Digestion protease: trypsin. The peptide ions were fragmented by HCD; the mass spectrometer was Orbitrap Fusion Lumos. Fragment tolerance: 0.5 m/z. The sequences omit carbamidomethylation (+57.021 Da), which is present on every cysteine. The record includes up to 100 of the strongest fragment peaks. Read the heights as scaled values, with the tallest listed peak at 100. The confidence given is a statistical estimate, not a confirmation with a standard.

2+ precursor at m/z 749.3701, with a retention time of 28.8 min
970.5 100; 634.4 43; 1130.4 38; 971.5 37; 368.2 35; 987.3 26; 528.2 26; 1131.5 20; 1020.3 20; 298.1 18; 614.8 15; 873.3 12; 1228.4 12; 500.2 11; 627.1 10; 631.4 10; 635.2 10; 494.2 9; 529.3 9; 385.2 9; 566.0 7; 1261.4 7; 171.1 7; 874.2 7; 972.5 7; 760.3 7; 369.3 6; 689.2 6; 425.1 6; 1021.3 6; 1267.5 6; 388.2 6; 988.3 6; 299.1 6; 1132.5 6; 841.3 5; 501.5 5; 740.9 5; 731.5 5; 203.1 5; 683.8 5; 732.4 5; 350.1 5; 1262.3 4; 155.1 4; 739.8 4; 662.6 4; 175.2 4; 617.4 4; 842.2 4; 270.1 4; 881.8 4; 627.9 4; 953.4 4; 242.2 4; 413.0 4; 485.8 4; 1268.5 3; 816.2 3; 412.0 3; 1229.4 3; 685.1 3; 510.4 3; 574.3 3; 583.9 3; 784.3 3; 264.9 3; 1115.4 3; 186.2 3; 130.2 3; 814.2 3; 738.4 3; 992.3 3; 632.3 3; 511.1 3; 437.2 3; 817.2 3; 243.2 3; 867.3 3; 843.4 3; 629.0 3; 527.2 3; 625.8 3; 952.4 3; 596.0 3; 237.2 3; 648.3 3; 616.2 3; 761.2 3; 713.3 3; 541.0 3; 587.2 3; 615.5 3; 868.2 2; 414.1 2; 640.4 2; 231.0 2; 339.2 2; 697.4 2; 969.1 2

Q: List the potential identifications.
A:
1. MVHCPIETQVQR 99%

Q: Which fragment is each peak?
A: 175.2 is y1, 631.4 is y5, 760.3 is y6, 873.3 is y7, 970.5 is y8, 1130.4 is y9, 1267.5 is y10, 634.4 is y10(2+), 231.0 is b2, 368.2 is b3, 528.2 is b4, 738.4 is b6, 867.3 is b7, 385.2 is y3-NH3, 952.4 is y8-H2O, 350.1 is b3-H2O, 203.1 is a2, 500.2 is a4, 369.3 is b3 13C, 529.3 is b4 13C, 632.3 is y5 13C, 761.2 is y6 13C, 874.2 is y7 13C, 971.5 is y8 13C, 1131.5 is y9 13C, 1268.5 is y10 13C

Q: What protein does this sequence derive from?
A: Retinoic acid receptor responder protein 2 (RARRES2, A0A4X1UNM4), residues 350 to 361; number of other genes with the same peptide: 1.